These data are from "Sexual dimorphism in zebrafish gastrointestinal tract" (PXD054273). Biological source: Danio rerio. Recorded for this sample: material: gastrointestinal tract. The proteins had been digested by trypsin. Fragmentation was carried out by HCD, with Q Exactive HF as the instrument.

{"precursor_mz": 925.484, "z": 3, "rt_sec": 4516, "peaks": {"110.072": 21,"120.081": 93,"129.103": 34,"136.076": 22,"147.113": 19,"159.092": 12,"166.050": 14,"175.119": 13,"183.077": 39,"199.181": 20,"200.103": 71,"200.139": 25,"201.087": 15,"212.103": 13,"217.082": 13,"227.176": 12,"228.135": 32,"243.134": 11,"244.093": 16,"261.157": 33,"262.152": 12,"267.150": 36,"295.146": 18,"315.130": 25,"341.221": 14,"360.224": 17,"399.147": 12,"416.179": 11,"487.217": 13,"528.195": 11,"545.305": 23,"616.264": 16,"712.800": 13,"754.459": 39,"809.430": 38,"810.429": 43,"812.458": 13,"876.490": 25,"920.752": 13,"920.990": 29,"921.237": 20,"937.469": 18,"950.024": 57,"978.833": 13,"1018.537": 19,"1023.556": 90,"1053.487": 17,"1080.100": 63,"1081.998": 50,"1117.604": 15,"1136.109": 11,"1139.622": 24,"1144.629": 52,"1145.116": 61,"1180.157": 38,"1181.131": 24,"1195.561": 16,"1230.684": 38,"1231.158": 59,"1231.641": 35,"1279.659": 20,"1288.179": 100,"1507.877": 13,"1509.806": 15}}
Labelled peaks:
m/z 120.081: immonium F
m/z 129.103: y1-H2O
m/z 147.113: y1
m/z 183.077: b2-NH3
m/z 199.181: LL-CO internal
m/z 200.103: b2
m/z 200.139: QV-CO internal
m/z 201.087: AE internal
m/z 217.082: DT internal
m/z 227.176: LL internal
m/z 228.135: QV internal
m/z 243.134: EL internal
m/z 244.093: QD internal
m/z 261.157: y2
m/z 267.150: FF-CO internal
m/z 295.146: FF internal
m/z 315.130: b3
m/z 360.224: y3
m/z 399.147: b4-NH3
m/z 416.179: b4
m/z 487.217: b5
m/z 545.305: y5
m/z 616.264: b6
m/z 754.459: y14^2
m/z 876.490: y16^2
m/z 950.024: y17^2
m/z 1023.556: y18^2
m/z 1080.100: y19^2
m/z 1136.109: y20-NH3^2
m/z 1144.629: y20^2
m/z 1180.157: y21^2
m/z 1230.684: y22^2
m/z 1279.659: y23-NH3^2
m/z 1288.179: y23^2
m/z 1507.877: y14
Potential peptides:
  AQDTAELFFEDVRLPAEALLGQVNK, 0.99
Share of listed intensity explained: 63%
Cleavages seen: 13 of 24
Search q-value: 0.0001
Organism: Danio rerio
Precursor neutral mass: 2773.430 Da